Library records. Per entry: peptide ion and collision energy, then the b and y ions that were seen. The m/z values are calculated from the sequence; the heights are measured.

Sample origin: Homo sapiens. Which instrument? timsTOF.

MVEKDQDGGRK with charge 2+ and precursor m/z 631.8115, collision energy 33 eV
<peak mz="231.116" i="885"/> <b2>, <peak mz="360.159" i="382"/> <b3>, <peak mz="360.235" i="422"/> <y3>,
<peak mz="417.257" i="772"/> <y4>, <peak mz="488.254" i="609"/> <b4>, <peak mz="532.284" i="244"/> <y5>,
<peak mz="660.342" i="999"/> <y6>, <peak mz="731.339" i="349"/> <b6>, <peak mz="775.369" i="779"/> <y7>,
<peak mz="846.366" i="666"/> <b7>, <peak mz="903.388" i="333"/> <b8>, <peak mz="903.464" i="357"/> <y8>,
<peak mz="1032.507" i="739"/> <y9>, <peak mz="1131.575" i="495"/> <y10>

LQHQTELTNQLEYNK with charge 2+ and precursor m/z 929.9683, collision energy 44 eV
<peak mz="379.209" i="853"/> <b3>, <peak mz="507.267" i="533"/> <b4>, <peak mz="553.262" i="826"/> <y4>,
<peak mz="608.315" i="719"/> <b5>, <peak mz="737.358" i="866"/> <b6>, <peak mz="794.404" i="120"/> <y6>,
<peak mz="850.442" i="786"/> <b7>, <peak mz="908.447" i="400"/> <y7>, <peak mz="951.489" i="493"/> <b8>,
<peak mz="1009.495" i="999"/> <y8>, <peak mz="1122.579" i="773"/> <y9>

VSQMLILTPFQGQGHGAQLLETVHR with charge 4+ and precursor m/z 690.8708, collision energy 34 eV
<peak mz="312.178" i="352"/> <y2>, <peak mz="315.166" i="214"/> <b3>, <peak mz="411.246" i="138"/> <y3>,
<peak mz="446.207" i="277"/> <b4>, <peak mz="512.294" i="294"/> <y4>, <peak mz="559.291" i="968"/> <b5>,
<peak mz="630.844" i="687"/> <y11++>, <peak mz="641.337" i="437"/> <y5>, <peak mz="659.355" i="196"/> <y12++>,
<peak mz="672.375" i="330"/> <b6>, <peak mz="723.384" i="401"/> <y13++>, <peak mz="751.895" i="424"/> <y14++>,
<peak mz="754.421" i="312"/> <y6>, <peak mz="785.459" i="299"/> <b7>, <peak mz="815.924" i="518"/> <y15++>,
<peak mz="847.938" i="312"/> <b16++>, <peak mz="867.505" i="620"/> <y7>, <peak mz="886.507" i="120"/> <b8>,
<peak mz="889.458" i="245"/> <y16++>, <peak mz="937.985" i="999"/> <y17++>, <peak mz="988.508" i="401"/> <y18++>,
<peak mz="995.563" i="107"/> <y8>, <peak mz="1045.051" i="495"/> <y19++>, <peak mz="1101.593" i="285"/> <y20++>,
<peak mz="1502.782" i="40"/> <y14>

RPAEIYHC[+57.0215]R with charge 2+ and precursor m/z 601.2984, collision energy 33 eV
<peak mz="335.150" i="627"/> <y2>, <peak mz="454.241" i="912"/> <b4>, <peak mz="567.325" i="299"/> <b5>,
<peak mz="635.272" i="999"/> <y4>, <peak mz="730.388" i="627"/> <b6>, <peak mz="748.356" i="554"/> <y5>,
<peak mz="867.447" i="350"/> <b7>, <peak mz="948.436" i="489"/> <y7>, <peak mz="1027.478" i="445"/> <b8>,
<peak mz="1045.488" i="270"/> <y8>